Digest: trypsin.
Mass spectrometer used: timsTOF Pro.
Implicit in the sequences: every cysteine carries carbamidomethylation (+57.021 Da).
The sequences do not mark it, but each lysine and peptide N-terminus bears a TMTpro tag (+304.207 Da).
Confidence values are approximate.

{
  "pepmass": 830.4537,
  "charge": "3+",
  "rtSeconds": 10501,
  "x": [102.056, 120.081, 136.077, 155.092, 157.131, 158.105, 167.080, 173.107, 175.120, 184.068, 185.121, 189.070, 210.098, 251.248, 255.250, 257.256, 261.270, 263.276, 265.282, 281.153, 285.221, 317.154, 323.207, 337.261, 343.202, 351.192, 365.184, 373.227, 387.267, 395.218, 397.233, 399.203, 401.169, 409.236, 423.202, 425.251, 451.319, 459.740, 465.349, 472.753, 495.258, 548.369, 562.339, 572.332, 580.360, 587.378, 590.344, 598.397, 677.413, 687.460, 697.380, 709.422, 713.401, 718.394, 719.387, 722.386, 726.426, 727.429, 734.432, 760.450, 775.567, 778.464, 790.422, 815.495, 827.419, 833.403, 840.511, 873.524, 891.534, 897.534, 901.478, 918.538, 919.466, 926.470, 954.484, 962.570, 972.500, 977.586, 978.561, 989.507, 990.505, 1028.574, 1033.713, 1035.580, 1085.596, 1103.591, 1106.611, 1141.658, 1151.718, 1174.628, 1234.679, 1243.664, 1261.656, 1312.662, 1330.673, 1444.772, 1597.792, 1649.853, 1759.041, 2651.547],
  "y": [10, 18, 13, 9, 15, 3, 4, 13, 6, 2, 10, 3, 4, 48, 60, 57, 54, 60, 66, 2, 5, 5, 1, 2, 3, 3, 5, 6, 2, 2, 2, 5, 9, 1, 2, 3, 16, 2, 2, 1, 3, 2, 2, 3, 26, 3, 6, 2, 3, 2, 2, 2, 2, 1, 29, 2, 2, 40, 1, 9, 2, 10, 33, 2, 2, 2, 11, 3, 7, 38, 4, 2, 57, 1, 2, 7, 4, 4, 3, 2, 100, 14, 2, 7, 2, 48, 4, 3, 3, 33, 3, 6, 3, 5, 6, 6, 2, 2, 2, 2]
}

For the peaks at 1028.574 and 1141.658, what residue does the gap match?
The residue mass of leucine or isoleucine (L/I) is 113.084, which matches the gap of 113.084.

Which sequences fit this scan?
- PSTEAEALASSLMGLFEK	high, 99%

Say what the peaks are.
102.056 (E immonium) | 120.081 (F immonium) | 189.070 (MG internal) | 451.319 (y1) | 572.332 (b3-H2O) | 580.360 (y2) | 590.344 (b3) | 709.422 (y3-H2O) | 719.387 (b4) | 727.429 (y3) | 790.422 (b5) | 840.511 (y4) | 897.534 (y5) | 919.466 (b6) | 972.500 (b7-H2O) | 990.505 (b7) | 1028.574 (y6) | 1103.591 (b8) | 1141.658 (y7) | 1174.628 (b9) | 1261.656 (b10) | 1330.673 (b11-H2O)

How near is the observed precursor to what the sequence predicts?
The m/z should be 830.4533 in theory, so the error is +0.5 ppm.

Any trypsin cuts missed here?
No site was missed.